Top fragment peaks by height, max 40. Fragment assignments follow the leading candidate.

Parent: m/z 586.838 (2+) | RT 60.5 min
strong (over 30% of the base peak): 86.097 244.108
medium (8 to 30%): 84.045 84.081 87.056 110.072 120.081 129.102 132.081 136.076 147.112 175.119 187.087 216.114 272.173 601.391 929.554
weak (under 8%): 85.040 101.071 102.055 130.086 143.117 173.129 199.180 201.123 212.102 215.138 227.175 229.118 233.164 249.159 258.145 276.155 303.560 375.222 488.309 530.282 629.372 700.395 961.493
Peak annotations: 147.11 is y1+ | 276.16 is y2+ | 375.22 is y3+ | 488.31 is y4+ | 601.39 is y5+ | 929.55 is y8+ | 244.11 is b2+ | 129.10 is y1-H2O+ | 130.09 is y1-NH3+ | 258.15 is y2-H2O+ | 216.11 is a2+ | 199.18 is int(IL-CO) | 201.12 is int(VE-CO) | 215.14 is int(TI) | 227.18 is int(IL) | 229.12 is int(VE) | 84.05 is immonium E-H2O | 84.08 is immonium K-NH3 | 86.10 is immonium L/I | 87.06 is immonium N | 102.06 is immonium E
ID: GWNTILIVEK [high, 99%]
Modified residues: none
Chemical formula: C55H89N13O15
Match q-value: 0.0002

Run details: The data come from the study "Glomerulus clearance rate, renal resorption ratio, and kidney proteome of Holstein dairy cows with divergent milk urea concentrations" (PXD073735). The sample derives from Bos taurus. Enzyme used for proteolysis: trypsin. Source instrument: Q Exactive HF.